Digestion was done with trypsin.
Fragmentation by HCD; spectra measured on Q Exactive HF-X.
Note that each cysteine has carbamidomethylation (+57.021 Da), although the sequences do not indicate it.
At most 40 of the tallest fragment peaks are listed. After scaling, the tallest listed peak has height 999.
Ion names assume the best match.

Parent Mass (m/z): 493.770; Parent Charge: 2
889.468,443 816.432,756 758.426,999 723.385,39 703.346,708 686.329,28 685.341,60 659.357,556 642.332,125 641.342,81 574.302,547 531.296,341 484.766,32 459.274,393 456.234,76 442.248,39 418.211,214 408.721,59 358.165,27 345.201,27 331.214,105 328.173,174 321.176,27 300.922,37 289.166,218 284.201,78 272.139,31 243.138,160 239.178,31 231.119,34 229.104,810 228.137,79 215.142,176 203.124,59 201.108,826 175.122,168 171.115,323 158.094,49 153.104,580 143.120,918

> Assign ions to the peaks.
y1 +R: 175.122
y3 +GV: 331.214
y4 +Q: 459.274
y5 +D: 574.302
y6 +E: 703.346
y7 +L: 816.432
y7^2: 408.721
b2 +GI: 171.115
b3 +L: 284.201
y1-NH3: 158.094
y4-NH3: 442.248
y6-H2O: 685.341
b2-H2O: 153.104
a2: 143.120
prec-H2O^2: 484.766
LE-CO internal: 215.142
LE internal: 243.138
LED internal: 358.165

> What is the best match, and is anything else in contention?
GILEDQGVR, 0.90